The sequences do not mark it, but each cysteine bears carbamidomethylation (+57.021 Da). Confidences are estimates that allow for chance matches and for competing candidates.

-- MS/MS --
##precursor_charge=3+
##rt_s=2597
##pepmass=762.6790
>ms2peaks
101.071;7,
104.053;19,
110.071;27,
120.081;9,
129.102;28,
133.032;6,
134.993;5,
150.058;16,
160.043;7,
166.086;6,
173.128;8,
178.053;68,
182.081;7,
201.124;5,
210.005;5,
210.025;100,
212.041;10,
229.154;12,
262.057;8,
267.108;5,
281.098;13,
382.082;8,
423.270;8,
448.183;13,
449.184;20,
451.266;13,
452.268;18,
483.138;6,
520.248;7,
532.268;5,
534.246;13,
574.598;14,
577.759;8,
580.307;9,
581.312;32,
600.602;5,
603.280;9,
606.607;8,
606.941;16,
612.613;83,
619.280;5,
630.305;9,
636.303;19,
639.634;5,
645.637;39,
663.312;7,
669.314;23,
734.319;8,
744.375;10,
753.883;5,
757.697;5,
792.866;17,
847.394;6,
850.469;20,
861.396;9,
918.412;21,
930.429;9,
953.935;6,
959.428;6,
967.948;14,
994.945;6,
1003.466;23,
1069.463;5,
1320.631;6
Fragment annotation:
150.06: y1
281.10: y2
930.43: b9
534.25: b10^2+
577.76: b11^2+
792.87: b15^2+
861.40: b16^2+
918.41: b17^2+
967.95: b18^2+
1003.47: b19^2+
619.28: b12-H2O^2+
959.43: b18-NH3^2+
994.95: b19-NH3^2+
129.10: a2
104.05: imm(M)
110.07: imm(H)
Assignment: VGNSAERTDHSTTIDHNVAMM (prob. 90%)
Mods: none
Chemical formula: C91H148N30O35S2
Theoretical neutral mass: 2285.0165 Da
Intensity explained: 25%
Cleavages seen: 9 of 20
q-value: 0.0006
Species: Homo sapiens
Measured neutral mass: 2285.015 Da

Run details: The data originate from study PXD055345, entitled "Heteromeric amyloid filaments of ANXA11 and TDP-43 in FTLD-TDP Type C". Derived from Homo sapiens. Proteins were subjected to digestion with chymotrypsin. Fragment spectra were generated by HCD and measured on Q Exactive Plus.